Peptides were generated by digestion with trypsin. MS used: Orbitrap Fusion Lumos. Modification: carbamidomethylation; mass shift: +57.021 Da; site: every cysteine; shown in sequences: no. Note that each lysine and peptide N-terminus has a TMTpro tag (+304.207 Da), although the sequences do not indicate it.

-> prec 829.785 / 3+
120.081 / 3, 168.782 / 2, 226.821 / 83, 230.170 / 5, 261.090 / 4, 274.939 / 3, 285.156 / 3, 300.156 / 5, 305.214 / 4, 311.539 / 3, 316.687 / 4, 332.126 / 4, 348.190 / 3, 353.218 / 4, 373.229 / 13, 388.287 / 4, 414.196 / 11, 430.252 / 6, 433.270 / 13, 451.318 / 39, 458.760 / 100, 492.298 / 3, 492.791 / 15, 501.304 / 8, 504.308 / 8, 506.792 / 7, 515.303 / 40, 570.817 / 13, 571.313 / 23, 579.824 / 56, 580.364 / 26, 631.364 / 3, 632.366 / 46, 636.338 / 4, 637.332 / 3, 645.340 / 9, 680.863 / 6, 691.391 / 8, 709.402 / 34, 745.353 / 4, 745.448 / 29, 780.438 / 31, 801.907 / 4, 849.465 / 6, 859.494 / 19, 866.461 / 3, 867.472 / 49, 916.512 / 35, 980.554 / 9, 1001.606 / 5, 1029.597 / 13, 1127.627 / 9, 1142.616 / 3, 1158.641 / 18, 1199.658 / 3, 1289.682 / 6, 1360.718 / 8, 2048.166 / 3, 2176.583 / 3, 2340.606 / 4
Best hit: QAQINGLEMAFLSAEEK
Certainty: 0.99
Other candidates: -
Theoretical neutral mass: 2486.3336 Da | Matched intensity: 50% | Cleavages seen: 16 of 16 | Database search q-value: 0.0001
Ion assignments: 867.47 y5, 632.37 b3, 451.32 y1, 916.51 b6, 709.40 y3, 780.44 y4, 745.45 b4, 580.36 y2, 859.49 b5, 1158.64 b8, 433.27 b1, 1029.60 b7, 414.20 int NGLE, 980.55 y6, 1127.63 y7, 691.39 y3-H2O, 1360.72 b10, 504.31 b2, 1289.68 b9, 849.47 y5-H2O, 300.16 int GLE, 1001.61 a7, 332.13 int EMA, 261.09 int EM, 305.21 intact tag, 348.19 int FLS, 120.08 Imm-F, 285.16 int ING